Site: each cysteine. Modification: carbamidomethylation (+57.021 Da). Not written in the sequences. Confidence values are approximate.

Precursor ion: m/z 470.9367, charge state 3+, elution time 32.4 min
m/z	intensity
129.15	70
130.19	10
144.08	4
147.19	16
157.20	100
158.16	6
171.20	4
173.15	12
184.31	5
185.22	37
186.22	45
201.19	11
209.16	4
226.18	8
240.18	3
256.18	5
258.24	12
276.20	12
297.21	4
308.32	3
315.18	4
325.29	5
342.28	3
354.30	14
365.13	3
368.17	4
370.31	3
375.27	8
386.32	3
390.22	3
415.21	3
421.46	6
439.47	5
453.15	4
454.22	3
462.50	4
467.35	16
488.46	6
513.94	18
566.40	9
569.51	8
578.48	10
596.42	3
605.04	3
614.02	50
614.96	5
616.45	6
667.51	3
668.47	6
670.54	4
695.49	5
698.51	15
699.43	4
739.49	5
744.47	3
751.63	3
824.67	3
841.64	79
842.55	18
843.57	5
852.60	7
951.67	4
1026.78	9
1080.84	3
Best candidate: ALAEGKPQQIVEK
Posterior probability: 99%
Next best: none found
Modifications: none | Molecular formula: C62H107N17O20 | Monoisotopic mass: 1409.7878 Da | Cleavages seen: 11 of 12 | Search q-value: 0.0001 | Species: Deinococcus radiodurans | Neutral mass: 1409.788 Da
Identified fragments: 157.20: a2, 841.64: y7, 129.15: y1-H2O, 614.02: y11++, 185.22: b2, 842.55: y7 isotope, 513.94: y9++, 147.19: y1, 258.24: y2-H2O, 276.20: y2, 578.48: y10++, 1026.78: y9, 569.51: y10-H2O++, 375.27: y3, 488.46: y4, 616.45: y5, 421.46: y7++, 256.18: b3, 462.50: b9++, 951.67: y8-H2O, 670.54: y12++, 744.47: y6, 667.51: b7

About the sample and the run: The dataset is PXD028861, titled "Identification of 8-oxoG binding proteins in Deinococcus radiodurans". Derived from Deinococcus radiodurans R1 = ATCC 13939 = DSM 20539. Recorded for this sample: strain: R1 (ATCC 13939); material: whole-cell lysate; genotype: wild type; treatment: 8-oxoG-modified RNA bait; medium: TGY; time: harvested at OD600 0.8; extract: RNA affinity pull-down eluate. Protease used: trypsin. Fragment ions were generated by HCD. Fragment masses are of low resolution, good to about 0.5 m/z.